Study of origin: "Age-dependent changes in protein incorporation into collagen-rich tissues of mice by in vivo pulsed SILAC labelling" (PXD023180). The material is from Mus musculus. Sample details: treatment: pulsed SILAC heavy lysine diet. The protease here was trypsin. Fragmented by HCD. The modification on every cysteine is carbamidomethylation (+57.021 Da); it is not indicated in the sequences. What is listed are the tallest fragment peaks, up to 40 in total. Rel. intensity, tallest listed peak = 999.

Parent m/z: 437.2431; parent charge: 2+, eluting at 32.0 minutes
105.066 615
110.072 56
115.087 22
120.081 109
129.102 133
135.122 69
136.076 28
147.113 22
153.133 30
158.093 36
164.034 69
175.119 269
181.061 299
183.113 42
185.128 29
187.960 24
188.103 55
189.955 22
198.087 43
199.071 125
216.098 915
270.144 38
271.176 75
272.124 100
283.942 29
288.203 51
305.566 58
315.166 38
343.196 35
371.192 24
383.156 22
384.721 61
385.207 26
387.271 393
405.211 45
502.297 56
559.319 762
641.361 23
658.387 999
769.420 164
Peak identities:
175.119 y1
288.203 y2
387.271 y3
502.297 y4
559.319 y5
658.387 y6
216.098 b2
315.166 b3
158.093 y1-NH3
271.176 y2-NH3
641.361 y6-NH3
769.420 y7-NH3
384.721 y7-H2O++
198.087 b2-H2O
199.071 b2-NH3
188.103 a2
272.124 internal VGD
371.192 internal VGDV
385.207 internal GDVL
Peptide call: SQVGDVLR (very strong, 99%)
Theoretical neutral mass: 872.4716 Da | Intensity explained: 70% | Bonds covered: 6 of 7 | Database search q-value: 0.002 | From protein: Myosin light chain 1/3, skeletal muscle isoform (Myl1, P05977) | Position in protein: 67-74 | Peptide ends: one end was not made by the enzyme | Stretches of unproven order: S1-Q2